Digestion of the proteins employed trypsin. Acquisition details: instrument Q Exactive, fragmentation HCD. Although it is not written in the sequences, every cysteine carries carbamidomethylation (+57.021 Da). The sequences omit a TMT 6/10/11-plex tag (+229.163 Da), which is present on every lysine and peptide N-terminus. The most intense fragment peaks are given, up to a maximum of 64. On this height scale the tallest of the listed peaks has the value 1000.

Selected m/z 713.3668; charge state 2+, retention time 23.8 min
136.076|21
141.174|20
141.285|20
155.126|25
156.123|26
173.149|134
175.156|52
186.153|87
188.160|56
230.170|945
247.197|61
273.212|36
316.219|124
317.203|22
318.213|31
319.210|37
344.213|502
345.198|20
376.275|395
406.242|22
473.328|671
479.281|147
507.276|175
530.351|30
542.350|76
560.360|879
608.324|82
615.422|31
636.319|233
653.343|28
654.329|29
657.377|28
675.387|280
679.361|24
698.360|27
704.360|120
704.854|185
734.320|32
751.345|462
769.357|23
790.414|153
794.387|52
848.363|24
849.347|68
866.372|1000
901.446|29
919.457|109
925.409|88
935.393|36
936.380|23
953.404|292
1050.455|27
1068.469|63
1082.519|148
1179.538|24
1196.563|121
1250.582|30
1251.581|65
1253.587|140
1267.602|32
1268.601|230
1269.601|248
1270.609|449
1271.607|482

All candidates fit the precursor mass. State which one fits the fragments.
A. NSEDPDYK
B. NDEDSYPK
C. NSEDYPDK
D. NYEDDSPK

The answer is NYEDDSPK, option D. Totals of matched b and y ions: 4 for A, 6 for B, 4 for C and 14 for D.

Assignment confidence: secure
Annotated peaks: 136.076 is imm Y; 230.170 is cleaved tag; 316.219 is a1; 344.213 is b1; 376.275 is y1; 473.328 is y2; 479.281 is a2; 507.276 is b2; 542.350 is y3-H2O; 560.360 is y3; 608.324 is a3; 636.319 is b3; 657.377 is y4-H2O; 675.387 is y4; 704.360 is precursor-H2O²⁺; 704.854 is precursor-NH3²⁺; 734.320 is b4-NH3; 751.345 is b4; 790.414 is y5; 848.363 is b5-H2O; 849.347 is b5-NH3; 866.372 is b5; 901.446 is y6-H2O; 919.457 is y6; 925.409 is a6; 935.393 is b6-H2O; 936.380 is b6-NH3; 953.404 is b6; 1050.455 is b7; 1082.519 is y7